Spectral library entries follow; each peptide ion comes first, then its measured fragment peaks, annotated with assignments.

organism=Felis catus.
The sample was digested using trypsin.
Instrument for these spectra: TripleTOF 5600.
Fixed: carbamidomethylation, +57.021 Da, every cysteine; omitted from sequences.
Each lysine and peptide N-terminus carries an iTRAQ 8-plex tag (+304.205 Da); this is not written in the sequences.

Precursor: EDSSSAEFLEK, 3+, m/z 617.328
129.101;0.149
141.094;0.140
143.110;0.152
145.104;0.264
149.117;0.175
158.081;0.174
160.095;0.131
162.091;0.136
163.108;0.186
175.118;0.199
183.150;0.187
188.147;0.127
201.181;0.725
203.183;0.352
205.192;0.261
219.191;0.286
221.194;0.124
223.201;0.173
231.112;0.136
305.214;0.213 (intact tag)
313.191;0.124
376.248;0.140
434.241;0.249
434.260;0.425 (b1)
451.311;0.727 (y1)
540.282;0.124
549.275;0.640
549.289;0.363 (b2)
549.308;0.150
562.329;0.202
580.340;0.249
580.364;0.653 (y2)
605.320;0.425
614.323;0.198
636.296;0.198
693.429;0.251
693.461;0.161
695.338;0.137
705.327;0.224 (b4-H2O)
723.347;0.155 (b4)
759.406;0.260
774.354;0.137
782.388;0.149 (a5)
792.331;0.180
792.354;0.224 (b5-H2O)
792.385;0.348
810.373;0.323 (b5)
810.395;0.249
824.446;0.173
824.467;0.136
840.519;0.248 (y4)
853.456;0.161
864.418;0.173
881.412;0.436 (b6)
881.437;0.198
928.381;0.141
929.493;0.143
982.480;0.161
1010.403;0.186
1010.453;1.000 (b7)
1010.489;0.438
1129.534;0.211 (a8)
1157.528;0.323 (b8)
1233.699;0.261
Probability correct: 0.99

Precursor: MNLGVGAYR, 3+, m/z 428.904
104.054;0.057 (M immonium)
112.087;0.062 (R-NH3 immonium)
129.102;0.162 (internal GV-CO)
136.076;0.857 (Y immonium)
139.085;0.114
141.094;0.125
143.109;0.085
145.100;0.065
147.109;0.075
149.115;0.099
157.098;0.182 (internal GV)
158.092;0.312 (y1-NH3)
159.099;0.077
175.119;0.463 (y1)
183.116;0.088
200.140;0.054
201.183;0.128
203.183;0.102
205.189;0.079
206.092;0.196
207.113;0.076 (internal AY-CO)
214.120;0.182
219.193;0.063
221.195;0.057
228.139;0.057
235.105;0.054 (internal AY)
278.148;0.053
288.207;0.086
292.130;0.056 (internal GAY)
304.223;0.060
305.205;0.217
305.208;0.244
321.156;0.387 (y2-NH3)
338.182;0.142 (y2)
362.234;0.185
388.245;0.059
406.264;0.054
408.258;0.173 (a1)
435.253;0.093
436.249;0.600 (b1)
436.273;0.104
449.202;0.076
449.220;0.102 (y4-NH3)
466.240;1.000 (y4)
467.255;0.088
497.304;0.139
505.259;0.062
522.281;0.110
522.309;0.153 (a2)
549.280;0.057
550.259;0.067
550.287;0.675 (b2)
550.308;0.496
551.273;0.068
565.306;0.170 (y5)
565.322;0.113
605.303;0.063 (y6-NH3)
622.327;0.681 (y6)
622.357;0.156
635.372;0.052 (a3)
646.352;0.117 (b3-NH3)
703.357;0.060
703.385;0.052 (b4-NH3)
720.410;0.135 (b4)
Probability correct: 0.99